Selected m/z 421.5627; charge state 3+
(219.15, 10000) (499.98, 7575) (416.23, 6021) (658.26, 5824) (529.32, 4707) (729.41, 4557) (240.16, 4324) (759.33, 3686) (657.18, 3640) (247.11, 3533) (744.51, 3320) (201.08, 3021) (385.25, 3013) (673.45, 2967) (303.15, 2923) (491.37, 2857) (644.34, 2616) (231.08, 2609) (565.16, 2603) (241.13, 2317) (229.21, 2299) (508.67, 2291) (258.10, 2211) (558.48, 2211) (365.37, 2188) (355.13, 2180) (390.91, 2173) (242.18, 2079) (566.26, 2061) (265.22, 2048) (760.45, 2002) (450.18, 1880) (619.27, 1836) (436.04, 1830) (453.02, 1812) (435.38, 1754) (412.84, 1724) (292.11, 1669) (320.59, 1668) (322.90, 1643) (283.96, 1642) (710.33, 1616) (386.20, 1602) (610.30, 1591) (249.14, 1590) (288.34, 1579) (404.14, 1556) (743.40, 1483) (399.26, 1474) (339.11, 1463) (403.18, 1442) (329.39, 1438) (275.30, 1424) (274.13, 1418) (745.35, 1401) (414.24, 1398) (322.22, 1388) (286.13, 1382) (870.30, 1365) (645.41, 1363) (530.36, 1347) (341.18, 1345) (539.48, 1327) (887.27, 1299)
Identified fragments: 219.15 is a(2), 247.11 is b(2), 286.13 is y(2)-NH3, 303.15 is y(2), 322.90 is y(5)(2+), 399.26 is y(3)-NH3, 416.23 is y(3), 508.67 is y(8)(2+), 529.32 is y(4), 530.36 is y(4) 13C, 558.48 is y(9)(2+), 619.27 is b(5), 644.34 is y(5), 645.41 is y(5) 13C, 759.33 is y(6), 760.45 is y(6) 13C
Sequence: FVEQDDILRK (confident)
Molecular formula: C56H91N15O18
Bonds covered: 7 of 9
Neutral mass: 1261.666 Da
Stretches of unproven order: E3-Q4, R9-K10

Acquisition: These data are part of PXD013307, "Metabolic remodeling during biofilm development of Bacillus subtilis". The sample under study is from Bacillus subtilis subsp. subtilis NCIB 3610 = ATCC 6051 = DSM 10. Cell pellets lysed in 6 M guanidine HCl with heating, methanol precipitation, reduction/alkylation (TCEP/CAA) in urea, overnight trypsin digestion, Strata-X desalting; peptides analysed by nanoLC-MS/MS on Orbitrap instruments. Sample conditions: strain: NCIB 3610; material: pellicle biofilm cells; time: 32 h. Digestion was done with trypsin. For these spectra the fragmentation method was HCD. Low-resolution MS/MS; allow 0.5 m/z on fragment masses.